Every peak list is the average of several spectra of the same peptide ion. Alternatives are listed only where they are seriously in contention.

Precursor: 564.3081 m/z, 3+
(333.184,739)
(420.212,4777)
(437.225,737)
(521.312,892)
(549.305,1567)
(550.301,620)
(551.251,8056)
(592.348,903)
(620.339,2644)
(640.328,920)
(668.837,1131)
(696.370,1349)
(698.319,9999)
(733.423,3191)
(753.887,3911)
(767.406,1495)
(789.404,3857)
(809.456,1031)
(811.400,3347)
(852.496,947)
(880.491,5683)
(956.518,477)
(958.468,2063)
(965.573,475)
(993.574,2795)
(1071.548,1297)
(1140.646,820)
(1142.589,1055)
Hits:
1. LAGIGHALFLFMSSAR 0.99
PTMs: none
Molecular formula: C78H123N21O19S
Bonds covered: 12 of 15
Order not shown by the fragments: G3-I4, S14-R16
Explained peaks: 333.184 is y3, 420.212 is y4, 551.251 is y5, 698.319 is y6, 811.400 is y7, 958.468 is y8, 1071.548 is y9, 1142.589 is y10, 640.328 is y11²⁺, 668.837 is y12²⁺, 753.887 is y14²⁺, 789.404 is y15²⁺, 549.305 is b6, 620.339 is b7, 733.423 is b8, 880.491 is b9, 993.574 is b10, 1140.646 is b11, 521.312 is a6, 592.348 is a7, 852.496 is a9, 965.573 is a10, 550.301 is b6 M+1

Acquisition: Taxonomy: Zea mays. Fragmentation: CID.